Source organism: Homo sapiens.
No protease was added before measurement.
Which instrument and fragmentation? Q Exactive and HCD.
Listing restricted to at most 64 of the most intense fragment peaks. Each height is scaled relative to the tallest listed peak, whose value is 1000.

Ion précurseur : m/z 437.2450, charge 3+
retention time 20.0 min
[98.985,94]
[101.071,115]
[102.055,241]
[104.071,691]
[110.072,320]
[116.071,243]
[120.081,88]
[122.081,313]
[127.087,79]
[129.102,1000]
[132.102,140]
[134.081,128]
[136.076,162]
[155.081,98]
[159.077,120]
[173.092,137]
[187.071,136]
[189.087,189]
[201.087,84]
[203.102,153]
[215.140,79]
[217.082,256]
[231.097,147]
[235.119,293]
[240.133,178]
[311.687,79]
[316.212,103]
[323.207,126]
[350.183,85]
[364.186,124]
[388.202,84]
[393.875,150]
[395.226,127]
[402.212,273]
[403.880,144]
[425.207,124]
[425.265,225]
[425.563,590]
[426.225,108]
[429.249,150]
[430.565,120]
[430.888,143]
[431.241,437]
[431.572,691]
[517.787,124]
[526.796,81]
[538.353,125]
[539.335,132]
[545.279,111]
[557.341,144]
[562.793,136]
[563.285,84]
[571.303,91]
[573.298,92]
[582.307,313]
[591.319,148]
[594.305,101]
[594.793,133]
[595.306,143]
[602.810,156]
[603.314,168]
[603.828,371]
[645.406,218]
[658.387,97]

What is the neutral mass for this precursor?
The value is 1308.713 Da, the product of (m/z − 1.00728) and 3.

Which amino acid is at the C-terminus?
L/I, that is, leucine or isoleucine.

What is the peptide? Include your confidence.
KEKQEEIHRI
Posterior probability: 0.99

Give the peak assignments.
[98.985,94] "?"
[101.071,115] "Imm-Q"
[102.055,241] "Imm-E"
[104.071,691] "?"
[110.072,320] "Imm-H"
[116.071,243] "?"
[120.081,88] "?"
[122.081,313] "?"
[127.087,79] "?"
[129.102,1000] "?"
[132.102,140] "y1"
[134.081,128] "?"
[136.076,162] "?"
[155.081,98] "?"
[159.077,120] "?"
[173.092,137] "?"
[187.071,136] "?"
[189.087,189] "?"
[201.087,84] "?"
[203.102,153] "?"
[215.140,79] "?"
[217.082,256] "?"
[231.097,147] "?"
[235.119,293] "?"
[240.133,178] "b2-H2O"
[311.687,79] "?"
[316.212,103] "?"
[323.207,126] "?"
[350.183,85] "?"
[364.186,124] "?"
[388.202,84] "?"
[393.875,150] "?"
[395.226,127] "?"
[402.212,273] "?"
[403.880,144] "?"
[425.207,124] "?"
[425.265,225] "y3"
[425.563,590] "?"
[426.225,108] "?"
[429.249,150] "?"
[430.565,120] "?"
[430.888,143] "?"
[431.241,437] "parent-H2O^3+"
[431.572,691] "parent-NH3^3+"
[517.787,124] "y8-H2O^2+"
[526.796,81] "y8^2+"
[538.353,125] "y4"
[539.335,132] "?"
[545.279,111] "?"
[557.341,144] "?"
[562.793,136] "?"
[563.285,84] "?"
[571.303,91] "?"
[573.298,92] "?"
[582.307,313] "y9-H2O^2+"
[591.319,148] "y9^2+"
[594.305,101] "?"
[594.793,133] "?"
[595.306,143] "?"
[602.810,156] "?"
[603.314,168] "?"
[603.828,371] "?"
[645.406,218] "?"
[658.387,97] "?"

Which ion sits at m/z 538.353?
m/z 538.353 is labelled y4, which refers to the last 4 residues (IHRI), charge 1+.

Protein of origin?
Centrosomal protein of 152 kDa (CEP152, O94986), residues 962 to 971.

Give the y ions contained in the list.
y1, y3, y4, y8 and y9.